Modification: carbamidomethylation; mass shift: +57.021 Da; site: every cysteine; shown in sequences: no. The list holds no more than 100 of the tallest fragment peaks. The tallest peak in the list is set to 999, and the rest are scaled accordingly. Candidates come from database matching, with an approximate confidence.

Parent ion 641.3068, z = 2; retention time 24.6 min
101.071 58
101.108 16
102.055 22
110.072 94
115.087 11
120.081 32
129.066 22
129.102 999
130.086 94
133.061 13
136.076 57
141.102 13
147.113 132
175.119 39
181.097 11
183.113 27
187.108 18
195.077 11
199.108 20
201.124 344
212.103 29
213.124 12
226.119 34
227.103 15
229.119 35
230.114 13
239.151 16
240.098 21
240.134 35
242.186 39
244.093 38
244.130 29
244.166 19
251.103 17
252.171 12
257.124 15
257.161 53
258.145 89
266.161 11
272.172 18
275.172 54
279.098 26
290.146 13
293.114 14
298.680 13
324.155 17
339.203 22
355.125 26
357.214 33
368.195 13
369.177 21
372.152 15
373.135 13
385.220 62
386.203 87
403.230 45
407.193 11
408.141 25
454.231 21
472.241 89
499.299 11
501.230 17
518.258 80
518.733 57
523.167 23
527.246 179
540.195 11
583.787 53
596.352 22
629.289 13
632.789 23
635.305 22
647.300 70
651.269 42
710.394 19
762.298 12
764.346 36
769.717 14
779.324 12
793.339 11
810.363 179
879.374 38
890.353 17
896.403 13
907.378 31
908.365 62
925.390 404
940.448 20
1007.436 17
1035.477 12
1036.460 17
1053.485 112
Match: DLKDYEDQQK (0.90)
Mods: none | Elemental formula: C54H84N14O22 | Calculated monoisotopic mass: 1280.5885 Da | Error: +8.3 ppm | Matched intensity: 84% | Bond coverage: 9 of 9 | Protein match: Fibrinogen alpha chain (FGA, P02671) | Position in protein: 193-202 | Species: Homo sapiens | Precursor neutral mass: 1280.599 Da | Cleavage: one end was not made by the enzyme
Interpreted peaks: 101.07 is immonium Q | 101.11 is immonium K | 102.06 is immonium E | 129.10 is y1-H2O | 130.09 is y1-NH3 | 136.08 is immonium Y | 147.11 is y1 | 201.12 is a2 | 229.12 is b2 | 242.19 is internal LK | 244.09 is internal DQ | 244.13 is internal KD | 251.10 is internal DY-CO | 257.12 is internal QQ | 257.16 is y2-H2O | 258.15 is y2-NH3 | 275.17 is y2 | 279.10 is internal DY | 293.11 is internal YE | 324.16 is y5++ | 339.20 is b3-H2O | 355.13 is internal EDQ-H2O | 357.21 is b3 | 372.15 is internal DQQ | 373.14 is internal EDQ | 385.22 is y3-H2O | 386.20 is y3-NH3 | 403.23 is y3 | 407.19 is internal KDY | 408.14 is internal DYE | 454.23 is b4-H2O | 472.24 is b4 | 501.23 is y4-NH3 | 518.26 is y4 | 518.73 is y8-NH3++ | 523.17 is internal DYED | 527.25 is y8++ | 583.79 is y9++ | 629.29 is y5-H2O | 632.79 is parent-NH3++ | 635.31 is b5 | 647.30 is y5 | 764.35 is b6 | 793.34 is y6-NH3 | 810.36 is y6 | 879.37 is b7 | 907.38 is y7-H2O | 908.37 is y7-NH3 | 925.39 is y7 | 1007.44 is b8 | 1035.48 is y8-H2O | 1036.46 is y8-NH3 | 1053.49 is y8

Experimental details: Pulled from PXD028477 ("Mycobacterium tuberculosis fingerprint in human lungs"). The study covers Homo sapiens and Mycobacterium tuberculosis H37Rv. Conditions of this sample: material: exhaled breath condensate; extract: total protein, trypsin digest. The proteins were cleaved with trypsin. The mass spectrometer used for acquisition was Q Exactive HF-X.